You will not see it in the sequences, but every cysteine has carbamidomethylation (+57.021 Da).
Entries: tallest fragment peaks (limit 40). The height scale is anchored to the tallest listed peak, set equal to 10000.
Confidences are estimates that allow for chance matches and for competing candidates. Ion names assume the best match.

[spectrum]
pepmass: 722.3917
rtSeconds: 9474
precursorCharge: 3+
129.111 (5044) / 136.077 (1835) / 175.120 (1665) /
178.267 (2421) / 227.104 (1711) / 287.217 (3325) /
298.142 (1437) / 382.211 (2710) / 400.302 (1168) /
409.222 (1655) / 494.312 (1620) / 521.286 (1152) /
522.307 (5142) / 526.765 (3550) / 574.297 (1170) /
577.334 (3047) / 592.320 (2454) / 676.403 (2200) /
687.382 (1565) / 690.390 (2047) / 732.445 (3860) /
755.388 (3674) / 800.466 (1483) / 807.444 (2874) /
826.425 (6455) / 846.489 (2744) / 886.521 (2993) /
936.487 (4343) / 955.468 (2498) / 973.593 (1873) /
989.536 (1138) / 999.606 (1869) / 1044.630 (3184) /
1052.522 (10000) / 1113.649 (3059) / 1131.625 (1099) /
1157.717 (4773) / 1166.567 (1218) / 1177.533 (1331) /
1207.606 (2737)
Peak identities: 136.077 = immonium Y; 175.120 = y1; 227.104 = PE internal; 298.142 = PEA internal; 382.211 = PGLN internal; 409.222 = b4; 494.312 = a5; 521.286 = y4; 522.307 = b5; 526.765 = y9 2+; 592.320 = y5; 732.445 = b7; 755.388 = y6; 826.425 = y7; 886.521 = b9; 955.468 = y8; 999.606 = b10; 1052.522 = y9; 1113.649 = b11; 1166.567 = y10
Matches:
- LGTHIPLPGLNPEAYAQAFR (confidence 0.99)
Modifications: none
Elemental formula: C100H153N27O27
Theoretical neutral mass: 2164.1429 Da
Precursor mass error: +4.8 ppm
Intensity explained: 55%
Residues the ladder does not order: L1-H4, P6-L7, P8-G9, Q17-F19

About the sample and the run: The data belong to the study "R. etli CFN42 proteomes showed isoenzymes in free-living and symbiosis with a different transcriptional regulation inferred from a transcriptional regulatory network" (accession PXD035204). Organism of origin: Rhizobium etli CFN 42. The sample: strain: CFN42; material: bacteroids from root nodules; setting: symbiosis with Phaseolus vulgaris; time: 18 days post-inoculation. Peptides were generated by digestion with trypsin. Instrument = LTQ; fragmentation = HCD.